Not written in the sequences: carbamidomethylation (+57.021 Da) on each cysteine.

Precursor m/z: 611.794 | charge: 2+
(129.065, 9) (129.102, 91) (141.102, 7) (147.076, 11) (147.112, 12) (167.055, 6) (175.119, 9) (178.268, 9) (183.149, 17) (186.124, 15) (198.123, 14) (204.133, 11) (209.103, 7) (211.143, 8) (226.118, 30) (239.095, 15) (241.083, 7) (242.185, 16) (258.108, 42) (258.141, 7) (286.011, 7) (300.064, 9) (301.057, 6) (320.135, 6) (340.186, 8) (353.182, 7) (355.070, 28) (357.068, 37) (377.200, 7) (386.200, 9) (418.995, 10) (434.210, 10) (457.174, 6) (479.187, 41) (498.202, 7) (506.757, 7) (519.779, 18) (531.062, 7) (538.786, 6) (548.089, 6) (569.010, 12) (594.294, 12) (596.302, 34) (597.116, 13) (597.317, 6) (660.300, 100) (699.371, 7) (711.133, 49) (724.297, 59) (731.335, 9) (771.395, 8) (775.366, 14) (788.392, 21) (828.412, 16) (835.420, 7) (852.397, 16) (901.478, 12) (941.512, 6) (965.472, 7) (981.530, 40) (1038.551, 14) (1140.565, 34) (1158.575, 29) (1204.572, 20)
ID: EQLKPEM(+15.99)M(+15.99)GK, strong
Molecular formula: C50H87N13O18S2 | Residues the ladder does not order: E1-Q2, P5-E6
What each peak is: [(129.102, "y1-H2O"), (147.112, "y1"), (186.124, "y2-H2O"), (204.133, "y2"), (241.083, "b2-NH3"), (258.108, "b2"), (353.182, "b3-H2O"), (498.202, "y4"), (660.300, "y6-CH4SO"), (724.297, "y6"), (788.392, "y7-CH4SO"), (852.397, "y7"), (901.478, "y8-CH4SO"), (965.472, "y8")]

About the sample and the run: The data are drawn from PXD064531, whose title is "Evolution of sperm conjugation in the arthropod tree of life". Recorded for this sample: organism: Cuerna striata; material: spermatostyles (pooled from several males); extract: SDS-PAGE gel slice, in-gel tryptic digest; fraction: gel slice 3. Proteolytic enzyme: trypsin. Mass spectrometer used: Orbitrap Fusion Lumos.